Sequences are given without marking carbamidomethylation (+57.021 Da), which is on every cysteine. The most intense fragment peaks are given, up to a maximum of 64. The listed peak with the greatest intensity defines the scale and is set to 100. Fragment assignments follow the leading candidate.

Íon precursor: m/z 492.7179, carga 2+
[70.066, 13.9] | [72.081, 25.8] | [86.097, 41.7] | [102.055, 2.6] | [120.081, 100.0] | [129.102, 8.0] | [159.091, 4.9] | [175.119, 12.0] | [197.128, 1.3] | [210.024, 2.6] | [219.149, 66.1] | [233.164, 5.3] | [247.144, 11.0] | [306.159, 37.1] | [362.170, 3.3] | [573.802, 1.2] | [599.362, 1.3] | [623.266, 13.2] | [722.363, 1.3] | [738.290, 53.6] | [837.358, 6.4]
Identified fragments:
m/z 175.119: y1+
m/z 306.159: y2+
m/z 623.266: y5+
m/z 738.290: y6+
m/z 837.358: y7+
m/z 247.144: b2+
m/z 362.170: b3+
m/z 219.149: a2+
m/z 72.081: immonium V
m/z 120.081: immonium F
Rank 1: FVDMADMR
How sure: confident, 99%
Next best: none
Mods: none; Formula: C41H65N11O13S2; Calculated mass: 983.4205 Da; Error: +0.8 ppm; Bond coverage: 5 of 7; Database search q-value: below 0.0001; Protein match: S-ureidoglycine aminohydrolase (allE, Q88H35); Position in protein: 181-188; Measured neutral mass: 983.421 Da

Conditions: The sample material stems from Pseudomonas putida KT2440. Sample details: strain: PaW85 (KT2440 isogenic); material: whole cells; genotype: wild type; medium: M9 glucose + casamino acids; time: mid-log phase. For digestion, trypsin was used. Analysis was carried out on LTQ Orbitrap XL.